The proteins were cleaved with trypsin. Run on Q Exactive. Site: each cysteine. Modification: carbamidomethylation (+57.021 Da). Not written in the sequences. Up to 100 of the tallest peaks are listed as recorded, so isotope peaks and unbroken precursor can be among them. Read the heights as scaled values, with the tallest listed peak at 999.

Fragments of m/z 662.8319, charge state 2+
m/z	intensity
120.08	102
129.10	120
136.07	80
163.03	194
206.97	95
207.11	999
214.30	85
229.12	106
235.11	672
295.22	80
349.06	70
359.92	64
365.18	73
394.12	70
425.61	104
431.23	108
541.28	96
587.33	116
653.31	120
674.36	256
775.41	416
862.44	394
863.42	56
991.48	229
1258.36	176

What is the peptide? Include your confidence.
1. SFVESTSGVAAGGR (0.99)

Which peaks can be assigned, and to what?
120.08 -> imm. F; 207.11 -> a2; 229.12 -> int. VE; 235.11 -> b2; 431.23 -> y5; 587.33 -> y7; 674.36 -> y8; 775.41 -> y9; 862.44 -> y10; 991.48 -> y11

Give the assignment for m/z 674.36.
Assignment for m/z 674.36: y8, i.e. the last 8 residues (SGVAAGGR), charge 1+.

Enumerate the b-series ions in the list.
b2.

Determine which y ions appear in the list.
y5, y7, y8, y9, y10 and y11.

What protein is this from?
MFS transporter, AGZA family, xanthine/uracil permease (HMPREF9195_00191, A0AA87NNU5, Treponema medium), residues 305 to 318.